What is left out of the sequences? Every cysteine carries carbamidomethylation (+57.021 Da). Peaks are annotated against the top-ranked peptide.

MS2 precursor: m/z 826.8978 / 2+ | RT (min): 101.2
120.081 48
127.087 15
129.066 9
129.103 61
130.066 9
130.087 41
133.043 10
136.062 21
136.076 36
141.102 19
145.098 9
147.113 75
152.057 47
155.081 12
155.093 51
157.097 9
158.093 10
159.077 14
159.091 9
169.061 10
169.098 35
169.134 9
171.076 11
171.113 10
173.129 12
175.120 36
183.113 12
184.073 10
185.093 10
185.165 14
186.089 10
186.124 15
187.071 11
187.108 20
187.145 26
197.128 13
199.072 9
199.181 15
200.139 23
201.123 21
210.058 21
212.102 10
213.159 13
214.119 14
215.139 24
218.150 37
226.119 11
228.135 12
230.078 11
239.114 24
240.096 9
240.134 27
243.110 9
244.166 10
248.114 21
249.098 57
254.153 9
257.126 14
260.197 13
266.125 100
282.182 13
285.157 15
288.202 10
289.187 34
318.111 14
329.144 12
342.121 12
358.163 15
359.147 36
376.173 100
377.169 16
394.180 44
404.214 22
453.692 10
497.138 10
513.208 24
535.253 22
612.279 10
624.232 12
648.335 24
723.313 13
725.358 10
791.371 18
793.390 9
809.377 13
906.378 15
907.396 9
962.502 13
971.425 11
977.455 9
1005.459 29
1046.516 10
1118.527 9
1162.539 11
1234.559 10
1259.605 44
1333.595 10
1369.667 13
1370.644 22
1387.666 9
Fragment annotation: 147.113 = y1+ +K | 218.150 = y2+ +A | 289.187 = y3+ +A | 404.214 = y4+ +D | 535.253 = y5+ +M | 648.335 = y6+ +I | 1162.539 = y10+ | 1259.605 = y11+ +P | 1387.666 = y12+ +Q | 266.125 = b2+ +HQ | 394.180 = b3+ +Q | 791.371 = b6+ +PWN | 906.378 = b7+ +D | 453.692 = b7++ | 1005.459 = b8+ +V | 1118.527 = b9+ +I | 129.103 = y1-H2O+ | 130.087 = y1-NH3+ | 200.139 = y2-H2O+ | 201.123 = y2-NH3+ | 1369.667 = y12-H2O+ | 1370.644 = y12-NH3+ | 248.114 = b2-H2O+ | 249.098 = b2-NH3+ | 376.173 = b3-H2O+ | 977.455 = a8+ | 318.111 = internal-MDA | 329.144 = internal-NDV | 513.208 = internal-PWND | 612.279 = internal-PWNDV | 725.358 = internal-PWNDVI | 159.091 = imm(W)
Rank 1: HQQPWNDVIMDAAK
Estimated confidence: 0.99
Other candidates: none close
Mods: none
Mass error: +2.0 ppm
Backbone bonds with an ion: 11 of 13
Neutral mass: 1651.781 Da
Order taken from the database: H1-Q2, W5-N6

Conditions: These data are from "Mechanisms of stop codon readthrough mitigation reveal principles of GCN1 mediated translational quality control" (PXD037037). Organisms in this study: Caenorhabditis elegans and Homo sapiens. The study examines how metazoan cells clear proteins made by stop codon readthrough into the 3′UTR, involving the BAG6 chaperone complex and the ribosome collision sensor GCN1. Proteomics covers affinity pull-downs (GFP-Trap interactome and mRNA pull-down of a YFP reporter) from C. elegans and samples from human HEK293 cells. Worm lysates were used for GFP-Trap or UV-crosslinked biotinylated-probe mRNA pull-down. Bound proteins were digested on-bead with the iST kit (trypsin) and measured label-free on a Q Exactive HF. Proteins were digested with trypsin. Run on Q Exactive HF, fragmented with HCD.